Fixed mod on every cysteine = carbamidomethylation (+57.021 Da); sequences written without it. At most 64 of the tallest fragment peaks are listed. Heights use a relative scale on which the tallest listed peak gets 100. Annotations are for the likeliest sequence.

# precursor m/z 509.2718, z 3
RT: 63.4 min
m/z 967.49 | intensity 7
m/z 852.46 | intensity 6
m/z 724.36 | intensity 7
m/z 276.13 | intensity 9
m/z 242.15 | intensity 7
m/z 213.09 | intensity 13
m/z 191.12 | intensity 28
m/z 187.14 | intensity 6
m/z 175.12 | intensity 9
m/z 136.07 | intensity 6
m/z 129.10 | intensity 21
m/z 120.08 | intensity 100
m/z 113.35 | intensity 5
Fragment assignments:
- 175.12: y1+
- 724.36: y6+
- 852.46: y7+
- 967.49: y8+
- 276.13: b3+
- 191.12: a2+
- 242.15: internal-GAI
- 120.08: Imm-F
- 136.07: Imm-Y
Interpretation: AFGAIVDKSYEGIR
Estimated confidence: 90%
Modifications: none
Chemical formula: C69H108N18O21
Theoretical neutral mass: 1524.7936 Da
Intensity explained: 80%
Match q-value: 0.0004
Measured neutral mass: 1524.794 Da

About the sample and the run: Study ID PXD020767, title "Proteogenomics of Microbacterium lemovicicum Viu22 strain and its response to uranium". The sample was sourced from Microbacterium sp. LEw-1055. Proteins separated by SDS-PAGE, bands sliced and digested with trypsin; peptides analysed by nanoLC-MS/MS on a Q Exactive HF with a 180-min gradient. The sample: strain: Viu22. Digestion enzyme: trypsin. Spectra were acquired on Q Exactive HF.